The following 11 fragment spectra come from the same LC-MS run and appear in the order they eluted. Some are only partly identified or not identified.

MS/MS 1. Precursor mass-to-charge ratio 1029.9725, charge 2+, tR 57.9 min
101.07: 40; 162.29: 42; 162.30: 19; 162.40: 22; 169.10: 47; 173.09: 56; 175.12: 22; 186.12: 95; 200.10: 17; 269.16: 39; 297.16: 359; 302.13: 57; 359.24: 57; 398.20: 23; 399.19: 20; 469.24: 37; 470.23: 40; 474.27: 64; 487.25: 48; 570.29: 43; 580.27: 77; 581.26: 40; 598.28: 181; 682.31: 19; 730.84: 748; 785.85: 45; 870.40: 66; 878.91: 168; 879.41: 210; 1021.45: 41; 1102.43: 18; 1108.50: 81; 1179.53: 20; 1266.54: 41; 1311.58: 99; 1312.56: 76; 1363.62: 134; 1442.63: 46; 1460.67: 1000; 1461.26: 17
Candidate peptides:
1. TAEPAQPPSASSSGNSDDAIR as its M+1 isotope (very high, 99%)
Calculated monoisotopic mass: 2056.9298 Da
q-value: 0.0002
Ion assignments: 175.12 y1, 359.24 y3, 474.27 y4, 1021.45 y10, 1108.50 y11, 1179.53 y12, 1266.54 y13, 1363.62 y14, 682.31 y14++, 1460.67 y15, 730.84 y15++, 878.91 y18++, 173.09 b2, 302.13 b3, 399.19 b4, 470.23 b5, 598.28 b6, 879.41 b9, 1442.63 y15-H2O, 785.85 y16-H2O++, 870.40 y18-NH3++, 580.27 b6-H2O, 581.26 b6-NH3, 570.29 a6, 169.10 internal PA, 200.10 internal AQ, 297.16 internal PAQ, 101.07 Imm-Q

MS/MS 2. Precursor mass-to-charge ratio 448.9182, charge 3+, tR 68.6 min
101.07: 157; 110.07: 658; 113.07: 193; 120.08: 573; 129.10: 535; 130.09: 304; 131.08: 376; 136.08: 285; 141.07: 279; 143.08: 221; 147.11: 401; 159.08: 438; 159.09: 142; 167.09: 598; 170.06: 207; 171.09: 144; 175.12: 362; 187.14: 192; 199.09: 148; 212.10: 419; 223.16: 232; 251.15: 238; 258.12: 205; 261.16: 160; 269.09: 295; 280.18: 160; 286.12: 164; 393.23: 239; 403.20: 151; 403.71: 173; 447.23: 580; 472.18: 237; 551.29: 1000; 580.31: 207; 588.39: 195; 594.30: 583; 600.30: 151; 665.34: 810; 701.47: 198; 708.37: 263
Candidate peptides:
1. HLQVLH(cam)IGENK (very low, 35%)
Ion assignments: 147.11 y1, 261.16 y2, 131.08 y2++, 251.15 b2, 393.23 b6++, 129.10 y1-H2O, 130.09 y1-NH3, 223.16 a2, 101.07 Imm-Q, 110.07 Imm-H

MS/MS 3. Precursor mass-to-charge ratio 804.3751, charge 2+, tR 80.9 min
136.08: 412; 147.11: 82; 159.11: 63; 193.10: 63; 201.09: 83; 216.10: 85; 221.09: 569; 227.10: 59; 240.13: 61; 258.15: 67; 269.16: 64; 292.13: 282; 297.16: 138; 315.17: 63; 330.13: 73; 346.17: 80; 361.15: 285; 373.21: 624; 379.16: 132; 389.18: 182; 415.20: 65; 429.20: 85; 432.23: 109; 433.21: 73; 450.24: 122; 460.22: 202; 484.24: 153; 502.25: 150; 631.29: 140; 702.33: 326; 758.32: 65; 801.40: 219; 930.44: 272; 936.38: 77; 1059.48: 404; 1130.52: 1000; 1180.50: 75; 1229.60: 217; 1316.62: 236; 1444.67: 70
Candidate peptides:
1. YGASVAEEVAEEPEK (very high, 99%)
Calculated monoisotopic mass: 1606.7362 Da
Precursor error: -0.4 ppm
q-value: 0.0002
Ion assignments: 147.11 y1, 373.21 y3, 502.25 y4, 631.29 y5, 702.33 y6, 801.40 y7, 930.44 y8, 1059.48 y9, 1130.52 y10, 1229.60 y11, 1316.62 y12, 1444.67 y14, 221.09 b2, 292.13 b3, 379.16 b4, 258.15 y2-H2O, 484.24 y4-H2O, 361.15 b4-H2O, 460.22 b5-H2O, 193.10 a2, 201.09 internal AE, 216.10 internal GAS, 227.10 internal EP, 315.17 internal GASV, 330.13 internal AEE, 429.20 internal VAEE, 136.08 Imm-Y

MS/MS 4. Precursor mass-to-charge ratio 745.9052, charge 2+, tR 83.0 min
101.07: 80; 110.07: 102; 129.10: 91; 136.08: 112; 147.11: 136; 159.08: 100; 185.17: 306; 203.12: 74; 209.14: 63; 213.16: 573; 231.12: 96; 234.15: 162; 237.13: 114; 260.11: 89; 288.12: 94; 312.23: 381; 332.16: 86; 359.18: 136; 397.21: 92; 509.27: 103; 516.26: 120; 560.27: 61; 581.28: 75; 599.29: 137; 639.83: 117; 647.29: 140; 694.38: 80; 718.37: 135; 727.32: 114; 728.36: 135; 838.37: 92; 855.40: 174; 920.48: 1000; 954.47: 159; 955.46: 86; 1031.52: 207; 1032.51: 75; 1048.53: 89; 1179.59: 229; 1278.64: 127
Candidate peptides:
1. LVVMQPEK(cam)FQSK (moderate, 75%)
Ion assignments: 147.11 y1, 234.15 y2, 509.27 y4, 694.38 y5, 920.48 y7, 1048.53 y8, 1179.59 y9, 1278.64 y10, 639.83 y10++, 213.16 b2, 312.23 b3, 129.10 y1-H2O, 1031.52 y8-NH3, 516.26 y8-NH3++, 581.28 y9-H2O++, 185.17 a2, 203.12 internal VM-CO, 231.12 internal VM, 260.11 internal MQ, 359.18 internal VMQ, 101.07 Imm-Q

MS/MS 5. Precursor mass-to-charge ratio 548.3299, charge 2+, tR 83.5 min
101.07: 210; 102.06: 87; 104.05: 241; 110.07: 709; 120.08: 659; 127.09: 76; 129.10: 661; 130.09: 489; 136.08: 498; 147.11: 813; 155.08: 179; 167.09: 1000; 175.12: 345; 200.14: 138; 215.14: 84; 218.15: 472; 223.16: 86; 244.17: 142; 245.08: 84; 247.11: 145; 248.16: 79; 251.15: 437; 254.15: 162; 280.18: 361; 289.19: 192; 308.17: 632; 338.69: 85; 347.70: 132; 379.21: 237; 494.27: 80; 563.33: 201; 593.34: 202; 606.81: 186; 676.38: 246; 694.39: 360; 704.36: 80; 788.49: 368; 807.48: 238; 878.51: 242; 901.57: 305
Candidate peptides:
1. H(cam)LSVVTLAAK (high, 90%)
Calculated monoisotopic mass: 1094.6448 Da
Precursor error: +0.4 ppm
Ion assignments: 147.11 y1, 218.15 y2, 289.19 y3, 788.49 y8, 901.57 y9, 308.17 b2, 494.27 b4, 593.34 b5, 694.39 b6, 347.70 b6++, 807.48 b7, 878.51 b8, 129.10 y1-H2O, 130.09 y1-NH3, 200.14 y2-H2O, 676.38 b6-H2O, 338.69 b6-H2O++, 167.09 a1, 280.18 a2, 215.14 internal TL, 110.07 Imm-H

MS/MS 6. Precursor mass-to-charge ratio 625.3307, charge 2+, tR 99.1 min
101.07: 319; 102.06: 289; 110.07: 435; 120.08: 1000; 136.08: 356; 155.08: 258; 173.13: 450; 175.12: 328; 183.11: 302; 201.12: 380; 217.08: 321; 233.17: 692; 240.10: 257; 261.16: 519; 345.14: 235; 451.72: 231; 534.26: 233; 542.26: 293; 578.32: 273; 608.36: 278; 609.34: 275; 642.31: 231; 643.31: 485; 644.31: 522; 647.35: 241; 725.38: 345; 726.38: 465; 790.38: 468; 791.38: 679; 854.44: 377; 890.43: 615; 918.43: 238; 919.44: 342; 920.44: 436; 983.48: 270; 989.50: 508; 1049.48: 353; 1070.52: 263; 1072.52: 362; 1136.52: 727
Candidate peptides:
1. FLVNELNSSAR (very high, 99%)
Calculated monoisotopic mass: 1248.6463 Da
Precursor error: +0.5 ppm
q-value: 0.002
Ion assignments: 175.12 y1, 534.26 y5, 647.35 y6, 890.43 y8, 989.50 y9, 261.16 b2, 233.17 a2, 102.06 Imm-E, 120.08 Imm-F

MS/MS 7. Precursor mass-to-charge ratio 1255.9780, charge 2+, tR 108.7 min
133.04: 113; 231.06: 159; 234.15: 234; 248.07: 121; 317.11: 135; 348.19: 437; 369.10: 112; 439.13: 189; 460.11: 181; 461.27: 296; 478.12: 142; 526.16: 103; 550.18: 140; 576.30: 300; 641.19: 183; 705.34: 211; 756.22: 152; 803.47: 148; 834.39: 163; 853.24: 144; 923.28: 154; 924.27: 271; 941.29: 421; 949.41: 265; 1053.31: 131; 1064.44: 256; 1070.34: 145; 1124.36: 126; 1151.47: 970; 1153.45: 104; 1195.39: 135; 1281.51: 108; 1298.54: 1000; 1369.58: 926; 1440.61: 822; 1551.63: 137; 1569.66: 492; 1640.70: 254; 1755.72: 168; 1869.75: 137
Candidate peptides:
1. DDSC(cam)YDNAEAAFSDDEEDLNSK as its M+1 isotope (very high, 99%)
Calculated monoisotopic mass: 2508.9347 Da
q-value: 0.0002
Ion assignments: 234.15 y2, 348.19 y3, 461.27 y4, 576.30 y5, 705.34 y6, 834.39 y7, 949.41 y8, 1064.44 y9, 1151.47 y10, 1298.54 y11, 1369.58 y12, 1440.61 y13, 1569.66 y14, 1640.70 y15, 1869.75 y17, 231.06 b2, 478.12 b4, 641.19 b5, 756.22 b6, 941.29 b8, 1070.34 b9, 1281.51 y11-NH3, 1551.63 y14-H2O, 460.11 b4-H2O, 853.24 b7-NH3, 923.28 b8-H2O, 924.27 b8-NH3, 1053.31 b9-NH3, 1124.36 b10-NH3, 1195.39 b11-NH3, 248.07 internal SC(cam), 439.13 internal C(cam)YD, 526.16 internal DSC(cam)Y, 133.04 Imm-C(cam)

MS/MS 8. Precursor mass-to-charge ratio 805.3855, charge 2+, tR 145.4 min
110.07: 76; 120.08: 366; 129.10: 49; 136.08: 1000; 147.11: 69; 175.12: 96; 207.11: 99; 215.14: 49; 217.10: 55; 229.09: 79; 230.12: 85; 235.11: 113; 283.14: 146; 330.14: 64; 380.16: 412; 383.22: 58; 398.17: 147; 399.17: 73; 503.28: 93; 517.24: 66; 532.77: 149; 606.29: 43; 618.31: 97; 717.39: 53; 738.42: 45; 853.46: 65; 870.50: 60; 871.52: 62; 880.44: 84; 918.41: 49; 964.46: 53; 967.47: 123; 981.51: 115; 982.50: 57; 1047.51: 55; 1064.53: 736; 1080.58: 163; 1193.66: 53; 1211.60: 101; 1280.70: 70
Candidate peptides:
1. FSYFPSYVDENLK as its M+1 isotope (very high, 99%)
Calculated monoisotopic mass: 1607.7508 Da
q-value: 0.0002
Ion assignments: 147.11 y1, 503.28 y4, 618.31 y5, 717.39 y6, 880.44 y7, 967.47 y8, 1064.53 y9, 532.77 y9++, 1211.60 y10, 606.29 y10++, 235.11 b2, 398.17 b3, 129.10 y1-H2O, 217.10 b2-H2O, 380.16 b3-H2O, 207.11 a2, 120.08 Imm-F, 136.08 Imm-Y

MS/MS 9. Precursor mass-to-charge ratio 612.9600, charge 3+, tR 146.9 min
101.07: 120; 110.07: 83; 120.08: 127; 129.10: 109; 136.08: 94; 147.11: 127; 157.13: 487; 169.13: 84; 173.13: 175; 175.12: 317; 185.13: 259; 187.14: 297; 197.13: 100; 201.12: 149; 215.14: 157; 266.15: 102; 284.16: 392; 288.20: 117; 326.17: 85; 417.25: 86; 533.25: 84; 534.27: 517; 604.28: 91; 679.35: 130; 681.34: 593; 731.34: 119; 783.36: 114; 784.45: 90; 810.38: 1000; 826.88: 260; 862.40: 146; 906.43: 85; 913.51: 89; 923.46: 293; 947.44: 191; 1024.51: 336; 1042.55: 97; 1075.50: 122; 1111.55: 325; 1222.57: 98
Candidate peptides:
1. LASSQQFQHMFDELR (very high, 99%)
Calculated monoisotopic mass: 1835.8625 Da
Precursor error: -2.3 ppm
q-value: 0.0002
Ion assignments: 175.12 y1, 288.20 y2, 417.25 y3, 679.35 y5, 810.38 y6, 947.44 y7, 1075.50 y8, 1222.57 y9, 783.36 y12++, 826.88 y13++, 862.40 y14++, 185.13 b2, 731.34 y11-NH3++, 157.13 a2, 101.07 Imm-Q, 110.07 Imm-H, 120.08 Imm-F

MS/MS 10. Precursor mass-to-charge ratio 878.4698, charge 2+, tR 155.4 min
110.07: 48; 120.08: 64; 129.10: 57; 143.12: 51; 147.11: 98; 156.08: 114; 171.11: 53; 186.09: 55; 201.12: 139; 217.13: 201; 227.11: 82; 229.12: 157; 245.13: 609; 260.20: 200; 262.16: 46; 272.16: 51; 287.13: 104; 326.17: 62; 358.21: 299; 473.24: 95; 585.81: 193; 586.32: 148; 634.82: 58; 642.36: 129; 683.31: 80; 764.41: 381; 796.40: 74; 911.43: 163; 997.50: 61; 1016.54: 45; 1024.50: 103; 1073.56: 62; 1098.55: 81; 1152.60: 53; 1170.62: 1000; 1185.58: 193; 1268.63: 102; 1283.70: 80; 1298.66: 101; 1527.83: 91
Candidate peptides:
1. VEPFLPGHYEVLDLK (very high, 99%)
Calculated monoisotopic mass: 1754.9243 Da
Precursor error: +0.4 ppm
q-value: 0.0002
Ion assignments: 147.11 y1, 260.20 y2, 1016.54 y8, 1073.56 y9, 1170.62 y10, 585.81 y10++, 1283.70 y11, 642.36 y11++, 1527.83 y13, 764.41 y13++, 229.12 b2, 326.17 b3, 473.24 b4, 586.32 b5, 1268.63 b11, 634.82 b11++, 129.10 y1-H2O, 1152.60 y10-H2O, 201.12 a2, 217.13 internal PF-CO, 245.13 internal PF, 358.21 internal PFL, 683.31 internal PGHYEV, 110.07 Imm-H, 120.08 Imm-F

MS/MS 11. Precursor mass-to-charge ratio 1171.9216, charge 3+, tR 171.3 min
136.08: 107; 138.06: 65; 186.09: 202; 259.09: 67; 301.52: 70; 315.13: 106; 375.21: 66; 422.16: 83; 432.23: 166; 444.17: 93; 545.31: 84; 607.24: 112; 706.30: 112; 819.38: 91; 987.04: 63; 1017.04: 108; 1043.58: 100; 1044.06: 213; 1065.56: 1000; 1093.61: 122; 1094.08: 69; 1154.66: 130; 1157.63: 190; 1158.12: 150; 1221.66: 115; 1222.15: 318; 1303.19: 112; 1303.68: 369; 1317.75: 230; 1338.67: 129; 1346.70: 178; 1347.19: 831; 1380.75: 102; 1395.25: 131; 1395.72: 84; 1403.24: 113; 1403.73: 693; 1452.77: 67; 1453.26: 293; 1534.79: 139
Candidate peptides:
1. GQEEYVLSYEQVNQQEVN(deam)YTRPVIVLGPMK as its M+2 isotope (low, 45%)
2. GQEEYVLSYEQVN(deam)QQEVNYTRPVIVLGPMK as its M+2 isotope (very low, 15%)
3. GQEEYVLSYEQVNQ(deam)QEVNYTRPVIVLGPMK as its M+2 isotope (very low, 15%)
4. GQEEYVLSYEQVNQQ(deam)EVNYTRPVIVLGPMK as its M+2 isotope (very low, 15%)
Ion assignments under the best match: 375.21 y3, 432.23 y4, 545.31 y5, 987.04 y17++, 1044.06 y18++, 1157.63 y20++, 1222.15 y21++, 1303.68 y22++, 1347.19 y23++, 1403.73 y24++, 1453.26 y25++, 1534.79 y26++, 186.09 b2, 315.13 b3, 444.17 b4, 607.24 b5, 706.30 b6, 819.38 b7, 1338.67 y23-NH3++, 259.09 internal EE, 422.16 internal EEY, 136.08 Imm-Y

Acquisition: The sample: organism: Gallus gallus; fraction: high-pH fraction 7. The digest was prepared with trypsin. Spectra were recorded on Q Exactive using HCD fragmentation.